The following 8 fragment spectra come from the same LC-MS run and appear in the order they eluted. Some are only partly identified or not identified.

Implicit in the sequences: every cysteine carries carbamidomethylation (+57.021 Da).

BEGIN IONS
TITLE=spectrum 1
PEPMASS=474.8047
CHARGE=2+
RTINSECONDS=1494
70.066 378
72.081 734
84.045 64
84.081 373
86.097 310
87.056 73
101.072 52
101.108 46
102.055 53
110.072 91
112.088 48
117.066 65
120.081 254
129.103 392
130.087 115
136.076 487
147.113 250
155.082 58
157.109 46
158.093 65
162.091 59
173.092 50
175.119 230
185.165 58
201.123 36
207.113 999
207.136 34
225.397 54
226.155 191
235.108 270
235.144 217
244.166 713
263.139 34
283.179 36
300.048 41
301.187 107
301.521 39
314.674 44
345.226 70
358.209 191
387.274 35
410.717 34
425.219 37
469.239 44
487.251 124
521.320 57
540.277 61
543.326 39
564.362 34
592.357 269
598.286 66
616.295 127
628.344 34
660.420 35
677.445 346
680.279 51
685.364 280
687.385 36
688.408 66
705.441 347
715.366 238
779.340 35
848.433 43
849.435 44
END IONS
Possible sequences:
1) RPVPAALPK: 0.98
Peaks accounted for: y1 at 147.113, y2 at 244.166, b5 at 521.320, b6 at 592.357, b7 at 705.441, y1-H2O at 129.103, y1-NH3 at 130.087, y2-H2O at 226.155, b7-NH3 at 688.408, a6 at 564.362, a7 at 677.445, immonium P at 70.066, immonium V at 72.081, immonium K-NH3 at 84.081, immonium L/I at 86.097, immonium K at 101.108, immonium R-NH3 at 112.088
Further peaks fit a co-eluting peptide: SFVEEGPGK [z=2] - b2 at 235.108, y3 at 301.187, y4 at 358.209, y5 at 487.251, y6 at 616.295, y7 at 715.366

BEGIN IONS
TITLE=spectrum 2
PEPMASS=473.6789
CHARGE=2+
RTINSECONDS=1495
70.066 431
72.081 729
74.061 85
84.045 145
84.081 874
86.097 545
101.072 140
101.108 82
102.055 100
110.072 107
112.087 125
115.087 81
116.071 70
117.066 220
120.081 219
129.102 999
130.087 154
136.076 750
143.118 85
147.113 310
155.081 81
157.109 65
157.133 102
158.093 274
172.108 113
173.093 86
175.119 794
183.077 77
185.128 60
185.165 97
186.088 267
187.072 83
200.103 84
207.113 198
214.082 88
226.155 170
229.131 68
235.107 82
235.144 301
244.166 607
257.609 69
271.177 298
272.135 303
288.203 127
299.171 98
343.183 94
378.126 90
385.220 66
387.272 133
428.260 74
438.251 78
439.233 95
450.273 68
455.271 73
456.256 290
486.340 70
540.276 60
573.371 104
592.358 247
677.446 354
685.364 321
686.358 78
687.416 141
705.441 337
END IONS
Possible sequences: unassigned

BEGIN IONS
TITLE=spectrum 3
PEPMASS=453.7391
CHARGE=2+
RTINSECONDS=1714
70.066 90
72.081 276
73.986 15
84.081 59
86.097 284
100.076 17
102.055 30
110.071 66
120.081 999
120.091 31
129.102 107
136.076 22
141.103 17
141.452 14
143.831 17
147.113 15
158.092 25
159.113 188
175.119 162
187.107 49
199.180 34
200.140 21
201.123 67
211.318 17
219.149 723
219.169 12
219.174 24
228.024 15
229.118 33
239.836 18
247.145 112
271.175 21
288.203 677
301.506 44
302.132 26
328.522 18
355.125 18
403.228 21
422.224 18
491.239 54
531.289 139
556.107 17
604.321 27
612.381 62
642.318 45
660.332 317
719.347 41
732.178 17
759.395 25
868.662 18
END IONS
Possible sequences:
1) FVEGADIR: 0.99
Peaks accounted for: y1 at 175.119, y2 at 288.203, y3 at 403.228, y5 at 531.289, y6 at 660.332, y7 at 759.395, b2 at 247.145, y1-NH3 at 158.092, y2-NH3 at 271.175, y6-H2O at 642.318, a2 at 219.149, int VE-CO at 201.123, int VE at 229.118, immonium V at 72.081, immonium L/I at 86.097, immonium E at 102.055, immonium F at 120.081

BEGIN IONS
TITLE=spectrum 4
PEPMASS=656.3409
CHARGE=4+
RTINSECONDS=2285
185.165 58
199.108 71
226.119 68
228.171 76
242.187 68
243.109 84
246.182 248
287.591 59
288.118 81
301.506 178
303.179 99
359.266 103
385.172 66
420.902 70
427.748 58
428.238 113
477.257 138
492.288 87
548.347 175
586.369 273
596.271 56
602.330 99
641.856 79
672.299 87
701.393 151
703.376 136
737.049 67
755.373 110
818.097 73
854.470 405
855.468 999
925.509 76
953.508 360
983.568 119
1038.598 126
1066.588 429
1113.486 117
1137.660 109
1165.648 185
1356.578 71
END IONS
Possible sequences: unassigned

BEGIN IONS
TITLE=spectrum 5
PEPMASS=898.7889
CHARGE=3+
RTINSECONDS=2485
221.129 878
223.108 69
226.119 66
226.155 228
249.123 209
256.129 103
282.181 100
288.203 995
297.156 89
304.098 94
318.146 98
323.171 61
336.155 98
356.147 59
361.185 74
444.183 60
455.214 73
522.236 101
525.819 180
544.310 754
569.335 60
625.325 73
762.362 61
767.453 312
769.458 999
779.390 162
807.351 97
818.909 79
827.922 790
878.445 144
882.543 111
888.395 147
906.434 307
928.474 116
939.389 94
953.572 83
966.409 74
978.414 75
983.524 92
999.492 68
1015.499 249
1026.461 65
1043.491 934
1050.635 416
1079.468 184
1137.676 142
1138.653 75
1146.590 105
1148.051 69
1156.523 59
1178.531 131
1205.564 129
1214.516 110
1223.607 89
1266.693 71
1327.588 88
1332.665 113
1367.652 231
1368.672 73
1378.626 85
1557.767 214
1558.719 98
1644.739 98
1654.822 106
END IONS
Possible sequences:
1) TFSYEGTHYQLTESPALPKPAQTK: 0.90
Peaks accounted for: y5 at 544.310, y7 at 769.458, y8 at 882.543, y9 at 953.572, y10 at 1050.635, y10^2+ at 525.819, y11 at 1137.676, y11^2+ at 569.335, y12 at 1266.693, y22^2+ at 1223.607, b2 at 249.123, b3 at 336.155, b10 at 1214.516, b11 at 1327.588, b14 at 1644.739, b3-H2O at 318.146, a2 at 221.129, int SPA at 256.129, int PAL at 282.181, int PAQ at 297.156
Further peaks fit a co-eluting peptide: DGRDTVYVHPPQWYTDHKVDLR [z=3] - y2 at 288.203, b4 at 444.183, y6 at 767.453, b8 at 906.434, y8 at 983.524, b9 at 1043.491, y9 at 1146.590, y10 at 1332.665

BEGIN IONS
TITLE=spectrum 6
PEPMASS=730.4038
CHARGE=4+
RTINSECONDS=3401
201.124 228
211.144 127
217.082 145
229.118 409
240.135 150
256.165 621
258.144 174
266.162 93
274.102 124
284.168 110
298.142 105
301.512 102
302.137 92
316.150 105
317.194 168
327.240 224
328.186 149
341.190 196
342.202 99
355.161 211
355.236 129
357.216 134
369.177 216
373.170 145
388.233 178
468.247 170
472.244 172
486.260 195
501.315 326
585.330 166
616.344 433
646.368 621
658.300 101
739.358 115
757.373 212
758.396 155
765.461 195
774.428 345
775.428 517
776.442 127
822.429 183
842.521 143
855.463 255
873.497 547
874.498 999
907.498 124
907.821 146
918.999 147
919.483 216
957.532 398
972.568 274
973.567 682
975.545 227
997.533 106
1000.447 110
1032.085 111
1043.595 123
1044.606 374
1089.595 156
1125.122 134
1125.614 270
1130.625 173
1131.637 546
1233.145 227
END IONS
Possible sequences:
1) VVGVVSEADLLAKEELRDTEPTLIGHK: 0.90
Peaks accounted for: y2 at 284.168, y3 at 341.190, y7 at 765.461, y16^2+ at 918.999, y17^2+ at 975.545, y18^2+ at 1032.085, y19^2+ at 1089.595, y20^2+ at 1125.122, y23^3+ at 855.463, y25^3+ at 907.498, b3 at 256.165, b4 at 355.236, b23^2+ at 1233.145, b23^3+ at 822.429, y2-H2O at 266.162, a4 at 327.240, y20^2+ 13C at 1125.614
Further peaks fit a co-eluting peptide: YAHGGATVTGDTVDLLDLAAAR [z=3] - y3 at 317.194, y4 at 388.233, y5 at 501.315, y6 at 616.344, b7 at 658.300

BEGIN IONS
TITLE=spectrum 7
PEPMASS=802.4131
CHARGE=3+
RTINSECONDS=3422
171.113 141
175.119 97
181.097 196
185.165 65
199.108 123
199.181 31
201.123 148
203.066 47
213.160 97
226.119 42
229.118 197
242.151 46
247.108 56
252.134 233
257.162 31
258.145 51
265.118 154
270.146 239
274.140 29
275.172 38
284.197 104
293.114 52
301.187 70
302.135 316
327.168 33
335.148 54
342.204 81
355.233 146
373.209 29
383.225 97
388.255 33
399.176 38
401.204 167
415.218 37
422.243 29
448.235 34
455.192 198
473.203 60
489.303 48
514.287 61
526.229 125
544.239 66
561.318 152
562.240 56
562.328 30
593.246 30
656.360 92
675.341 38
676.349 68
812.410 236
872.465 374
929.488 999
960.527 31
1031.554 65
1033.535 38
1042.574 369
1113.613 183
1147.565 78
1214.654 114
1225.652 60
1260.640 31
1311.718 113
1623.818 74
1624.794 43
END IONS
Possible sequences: not identified

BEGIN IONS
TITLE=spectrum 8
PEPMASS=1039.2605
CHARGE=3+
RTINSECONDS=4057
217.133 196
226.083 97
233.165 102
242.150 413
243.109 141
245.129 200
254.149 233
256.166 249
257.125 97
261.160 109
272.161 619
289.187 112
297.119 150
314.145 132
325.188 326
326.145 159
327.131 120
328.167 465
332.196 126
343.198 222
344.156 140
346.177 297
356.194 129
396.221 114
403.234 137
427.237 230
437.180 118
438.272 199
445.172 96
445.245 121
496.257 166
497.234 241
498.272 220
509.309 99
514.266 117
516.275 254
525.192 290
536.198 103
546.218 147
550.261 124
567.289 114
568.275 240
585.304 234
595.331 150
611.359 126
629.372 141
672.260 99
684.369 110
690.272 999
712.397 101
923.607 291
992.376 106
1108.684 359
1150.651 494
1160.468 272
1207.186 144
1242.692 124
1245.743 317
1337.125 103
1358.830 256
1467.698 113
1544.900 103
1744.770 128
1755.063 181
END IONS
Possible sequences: unidentified

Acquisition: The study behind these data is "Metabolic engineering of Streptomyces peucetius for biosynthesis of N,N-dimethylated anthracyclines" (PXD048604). The sample under study is from Streptomyces peucetius subsp. caesius. The proteins underwent trypsin digestion. Data were collected with HCD fragmentation on Q Exactive HF.